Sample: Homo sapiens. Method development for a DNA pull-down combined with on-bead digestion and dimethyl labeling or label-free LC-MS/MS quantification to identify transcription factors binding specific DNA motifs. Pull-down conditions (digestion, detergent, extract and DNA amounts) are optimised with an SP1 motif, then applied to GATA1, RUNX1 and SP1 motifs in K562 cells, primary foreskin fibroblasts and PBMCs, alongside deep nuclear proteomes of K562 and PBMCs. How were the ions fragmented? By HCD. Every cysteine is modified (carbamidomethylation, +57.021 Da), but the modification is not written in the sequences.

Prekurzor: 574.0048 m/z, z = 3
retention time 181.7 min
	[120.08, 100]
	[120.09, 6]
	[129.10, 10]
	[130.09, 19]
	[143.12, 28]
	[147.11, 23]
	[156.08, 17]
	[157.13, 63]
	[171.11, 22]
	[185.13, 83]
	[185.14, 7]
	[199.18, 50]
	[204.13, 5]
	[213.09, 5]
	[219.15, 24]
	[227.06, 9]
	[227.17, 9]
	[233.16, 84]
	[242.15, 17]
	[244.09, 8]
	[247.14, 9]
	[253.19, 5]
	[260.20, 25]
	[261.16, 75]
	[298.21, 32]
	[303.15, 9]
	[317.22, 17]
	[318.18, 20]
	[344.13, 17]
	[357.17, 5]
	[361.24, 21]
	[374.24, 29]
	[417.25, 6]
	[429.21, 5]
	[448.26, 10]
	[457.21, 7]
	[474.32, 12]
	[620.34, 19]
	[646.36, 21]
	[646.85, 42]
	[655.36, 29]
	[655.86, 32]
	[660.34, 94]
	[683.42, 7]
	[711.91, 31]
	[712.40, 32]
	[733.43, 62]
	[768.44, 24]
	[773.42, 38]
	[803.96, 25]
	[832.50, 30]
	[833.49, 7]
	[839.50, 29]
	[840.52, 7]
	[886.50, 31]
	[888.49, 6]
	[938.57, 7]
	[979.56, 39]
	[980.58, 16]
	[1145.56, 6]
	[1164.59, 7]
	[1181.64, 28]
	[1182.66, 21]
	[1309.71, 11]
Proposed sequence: IALIQDQVDHLLTLK
Confidence: secure
Alternatives: none found
PTMs: none | Formula: C78H134N20O23 | Monoisotopic mass: 1718.9931 Da | Error: -0.3 ppm | Intensity explained: 35% | Bonds covered: 9 of 14 | Protein match: ATP-dependent DNA helicase Q5 (RECQL5, O94762) | Position in protein: 80-94 | Protein's organism: Homo sapiens | Stretches of unproven order: Q5-Q7, D9-L12
Annotation: 147.11 [y1], 260.20 [y2], 361.24 [y3], 839.50 [y7], 938.57 [y8], 1309.71 [y11], 655.36 [y11^2], 711.91 [y12^2], 768.44 [y13^2], 803.96 [y14^2], 185.13 [b2], 298.21 [b3], 129.10 [y1-H2O], 130.09 [y1-NH3], 646.36 [y11-H2O^2], 646.85 [y11-NH3^2], 157.13 [a2], 655.86 [y11^2 iso1], 712.40 [y12^2 iso1]